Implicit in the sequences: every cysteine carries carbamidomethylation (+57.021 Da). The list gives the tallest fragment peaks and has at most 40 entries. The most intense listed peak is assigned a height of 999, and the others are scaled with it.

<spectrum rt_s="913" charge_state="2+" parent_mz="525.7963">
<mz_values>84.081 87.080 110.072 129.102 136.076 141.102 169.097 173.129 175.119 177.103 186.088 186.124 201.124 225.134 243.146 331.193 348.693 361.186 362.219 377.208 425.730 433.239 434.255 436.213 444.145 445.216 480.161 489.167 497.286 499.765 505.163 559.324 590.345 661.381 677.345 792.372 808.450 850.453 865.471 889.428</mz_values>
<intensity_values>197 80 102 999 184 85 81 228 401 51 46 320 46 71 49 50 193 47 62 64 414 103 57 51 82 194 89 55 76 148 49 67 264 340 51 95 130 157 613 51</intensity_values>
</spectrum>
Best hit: GKGFAGVMKR 99%
Modifications: none
Molecular formula: C46H79N15O11S
Calculated mass: 1049.5804 Da
Precursor error: -2.3 ppm
Share of listed intensity explained: 43%
Backbone bonds with an ion: 7 of 9
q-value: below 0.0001
Peak labels: 84.081 is imm K-NH3, 169.097 is b(2)-NH3, 175.119 is y(1), 186.124 is b(2), 225.134 is b(3)-H2O, 243.146 is b(3), 331.193 is y(6)²⁺, 433.239 is y(8)²⁺, 434.255 is y(3), 497.286 is y(9)²⁺, 590.345 is y(5), 661.381 is y(6), 808.450 is y(7), 865.471 is y(8)

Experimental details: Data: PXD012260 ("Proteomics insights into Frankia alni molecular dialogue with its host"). Material from Frankia alni ACN14a was analysed. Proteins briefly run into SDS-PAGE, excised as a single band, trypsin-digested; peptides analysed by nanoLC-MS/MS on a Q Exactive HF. Proteolytic enzyme: trypsin.